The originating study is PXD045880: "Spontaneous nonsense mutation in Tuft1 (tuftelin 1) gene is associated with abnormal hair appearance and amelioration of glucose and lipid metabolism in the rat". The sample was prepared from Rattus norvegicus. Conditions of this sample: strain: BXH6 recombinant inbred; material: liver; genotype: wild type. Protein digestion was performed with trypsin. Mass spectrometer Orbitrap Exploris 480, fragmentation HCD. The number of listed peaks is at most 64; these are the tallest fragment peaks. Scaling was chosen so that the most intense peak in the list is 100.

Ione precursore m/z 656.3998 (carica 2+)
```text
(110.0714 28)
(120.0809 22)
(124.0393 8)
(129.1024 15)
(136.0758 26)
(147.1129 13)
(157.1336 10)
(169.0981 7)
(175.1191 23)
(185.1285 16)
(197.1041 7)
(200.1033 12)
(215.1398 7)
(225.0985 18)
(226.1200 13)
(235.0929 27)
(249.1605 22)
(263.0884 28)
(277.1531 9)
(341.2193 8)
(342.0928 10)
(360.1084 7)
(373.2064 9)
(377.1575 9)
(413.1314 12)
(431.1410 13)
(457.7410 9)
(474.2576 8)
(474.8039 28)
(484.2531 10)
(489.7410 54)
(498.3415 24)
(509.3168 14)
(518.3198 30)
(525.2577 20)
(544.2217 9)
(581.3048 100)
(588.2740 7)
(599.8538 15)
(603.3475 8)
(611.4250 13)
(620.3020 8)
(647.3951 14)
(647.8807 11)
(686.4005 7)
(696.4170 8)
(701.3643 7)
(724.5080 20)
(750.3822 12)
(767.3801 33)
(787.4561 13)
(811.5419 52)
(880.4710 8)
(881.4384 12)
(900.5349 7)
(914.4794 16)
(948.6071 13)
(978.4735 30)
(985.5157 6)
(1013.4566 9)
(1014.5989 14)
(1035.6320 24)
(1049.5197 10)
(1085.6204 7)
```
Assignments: 175.1191 -> y1 +R, 498.3415 -> y4 +PII, 611.4250 -> y5 +L, 724.5080 -> y6 +L, 811.5419 -> y7 +S, 948.6071 -> y8 +H, 474.8039 -> y8²⁺, 1035.6320 -> y9 +S, 518.3198 -> y9²⁺, 599.8538 -> y10²⁺ +Y, 277.1531 -> b2 +IY, 588.2740 -> b5 +SHS, 701.3643 -> b6 +L, 509.3168 -> y9-H2O²⁺, 249.1605 -> a2, 647.3951 -> p-H2O²⁺, 647.8807 -> p-NH3²⁺, 110.0714 -> imm H, 136.0758 -> imm Y
Suggested sequence: IYSHSLLPIIR (prob. 0.90)
Molecular formula: C62H102N16O15; Calculated monoisotopic mass: 1310.7711 Da; Error: +10.7 ppm; Backbone bonds with an ion: 8 of 10; Order taken from the database: P8-I10
Looks chimeric with: GAAVNLTLVTPEK, 2+, precursor 656.88. Ions: 147.1129 -> y1, 200.1033 -> b3, 373.2064 -> y3, 474.2576 -> y4, 787.4561 -> y7